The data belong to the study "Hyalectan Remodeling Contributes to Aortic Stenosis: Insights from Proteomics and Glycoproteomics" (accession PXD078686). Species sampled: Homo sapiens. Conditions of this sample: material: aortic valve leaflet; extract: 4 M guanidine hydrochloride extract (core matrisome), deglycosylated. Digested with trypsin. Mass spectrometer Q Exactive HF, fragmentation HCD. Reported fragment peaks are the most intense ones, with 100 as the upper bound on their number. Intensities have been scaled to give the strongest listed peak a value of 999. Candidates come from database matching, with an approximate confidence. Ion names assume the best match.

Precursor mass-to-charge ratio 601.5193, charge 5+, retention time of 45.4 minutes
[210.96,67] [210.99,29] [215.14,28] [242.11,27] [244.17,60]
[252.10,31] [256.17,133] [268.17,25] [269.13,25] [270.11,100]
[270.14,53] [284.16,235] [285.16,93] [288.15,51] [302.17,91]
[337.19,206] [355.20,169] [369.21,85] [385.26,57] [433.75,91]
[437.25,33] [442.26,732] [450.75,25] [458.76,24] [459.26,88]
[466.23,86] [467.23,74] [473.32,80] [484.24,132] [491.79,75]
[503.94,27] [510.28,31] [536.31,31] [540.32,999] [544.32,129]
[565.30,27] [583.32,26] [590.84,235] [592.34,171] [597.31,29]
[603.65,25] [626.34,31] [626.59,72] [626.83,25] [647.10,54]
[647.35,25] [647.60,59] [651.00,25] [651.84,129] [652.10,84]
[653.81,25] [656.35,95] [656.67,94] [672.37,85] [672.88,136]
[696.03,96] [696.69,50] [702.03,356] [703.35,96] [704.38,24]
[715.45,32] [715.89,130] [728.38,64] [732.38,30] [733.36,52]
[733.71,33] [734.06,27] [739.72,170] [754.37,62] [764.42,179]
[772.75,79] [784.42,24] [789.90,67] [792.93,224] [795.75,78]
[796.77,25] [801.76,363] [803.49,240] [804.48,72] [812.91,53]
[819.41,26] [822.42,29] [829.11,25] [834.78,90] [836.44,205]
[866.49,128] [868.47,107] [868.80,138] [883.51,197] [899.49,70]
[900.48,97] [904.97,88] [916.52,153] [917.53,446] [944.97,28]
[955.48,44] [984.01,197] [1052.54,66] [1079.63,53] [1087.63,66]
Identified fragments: y3 +PIR 385.26, y8 883.51, y8(2+) 442.26, y9(2+) +V 491.79, y10 +P 1079.63, y10(2+) 540.32, y11(2+) +T 590.84, y12(2+) +Y 672.37, y13(2+) +S 715.89, y14(2+) +P 764.42, y15(2+) +G 792.93, y16(2+) +S 836.44, y17(2+) +H 904.97, y17(3+) 603.65, y19(2+) +GT 984.01, y19(3+) 656.35, y20(2+) +H 1052.54, y20(3+) 702.03, y21(3+) +L 739.72, y22(3+) +V 772.75, y23(3+) +S 801.76, y24(3+) +V 834.78, y8-17 866.49, y8-17(2+) 433.75, y15-17(2+) 784.42, b3-18 270.11, b5-18 484.24, b10-18(2+) 510.28, internal-IT 215.14, internal-SGP 242.11, internal-TVS-18 270.14, internal-SIT-18 284.16, internal-TVS 288.15, internal-SIT 302.17, internal-SVLH 437.25, y12(2+) M+1 672.88
Candidate sequences:
  EASITVSVLHGTHSGPSYTPVPGSTRPIR	confident
Mods: none
Matched intensity: 56%
Cleavages seen: 17 of 28
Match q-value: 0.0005
Protein's organism: Homo sapiens
Order not fixed by the main ion series: E1-T5, G11-T12, P22-R26, P27-R29